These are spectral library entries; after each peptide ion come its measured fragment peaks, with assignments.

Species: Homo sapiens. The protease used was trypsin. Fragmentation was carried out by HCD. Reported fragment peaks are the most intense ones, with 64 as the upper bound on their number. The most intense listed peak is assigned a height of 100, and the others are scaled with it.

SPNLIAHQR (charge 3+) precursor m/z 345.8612
<pre>
862.451=3
851.481=7 = y7
747.424=6
737.443=9 = y6
634.341=7
624.358=62 = y5
612.312=9
521.259=5
511.274=79 = y4
494.250=2 = y4-NH3
474.774=14 = y8++
468.258=10
466.261=3 = y8-NH3++
440.237=32 = y3
434.243=81
434.209=3
426.245=36 = y7++
417.731=7 = y7-NH3++
412.216=3 = b4
409.219=3
409.187=3
400.230=6
393.248=3
384.708=11
374.217=11
369.225=20 = y6++
341.218=7 = int. NLI
339.860=2 = precursor-H2O+++
328.017=11
325.187=12 = int. PNL
316.850=100 = y8+++
312.682=21 = y5++
311.174=21
304.277=7
303.177=28 = y2
294.028=8
288.203=6
279.170=2
272.172=6
256.140=15 = y4++
251.150=3
240.098=3
239.150=7
228.134=25 = int. NL
227.175=3 = int. LI
220.622=18 = y3++
212.103=22 = int. PN
200.139=37 = int. NL-CO
199.181=11 = int. LI-CO
185.092=12 = b2
184.108=6 = int. PN-CO
183.113=7
176.020=7
175.119=24 = y1
171.112=6
167.081=6 = b2-H2O
157.097=33 = a2
153.004=3
150.988=3
143.118=32
129.066=3
120.081=13
110.072=27 = imm H
102.092=5
</pre>
Conf.: 0.99